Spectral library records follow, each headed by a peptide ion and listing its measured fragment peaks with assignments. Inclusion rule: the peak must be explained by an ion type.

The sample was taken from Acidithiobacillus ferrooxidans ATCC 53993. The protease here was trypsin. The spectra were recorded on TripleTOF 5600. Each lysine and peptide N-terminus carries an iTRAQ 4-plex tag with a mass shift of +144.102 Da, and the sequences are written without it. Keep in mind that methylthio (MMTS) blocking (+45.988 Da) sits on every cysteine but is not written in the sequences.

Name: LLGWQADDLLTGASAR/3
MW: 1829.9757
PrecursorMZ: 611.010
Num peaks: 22
145.109 588 intact tag
159.090 215 Imm-W
175.120 194 y(1)
230.195 234 a(1)
258.193 263 b(1)
316.165 259 y(3)-NH3
371.279 190 b(2)
428.300 626 b(3)
461.244 846 y(5)
536.279 175 y(11)-H2O 2+
545.277 219 y(11) 2+
562.299 999 y(6)
586.389 580 a(4)
614.375 282 b(4)
675.383 503 y(7)
725.412 125 b(5)-NH3
742.425 536 b(5)
788.472 148 y(8)
795.456 216 b(6)-H2O
903.493 247 y(9)
1043.527 515 b(8)
1156.627 109 b(9)
Confidence in the match: 90%

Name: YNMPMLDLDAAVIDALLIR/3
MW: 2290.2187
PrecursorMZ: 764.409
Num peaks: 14
136.077 211 Imm-Y
145.109 305 intact tag
175.118 304 y(1)
422.221 423 b(2)
525.260 304 a(3)
553.252 999 b(3)
585.399 523 y(5)
650.318 183 b(4)
700.426 415 y(6)
781.348 598 b(5)
813.514 567 y(7)
894.431 266 b(6)
912.571 432 y(8)
1009.463 513 b(7)
Confidence in the match: 99%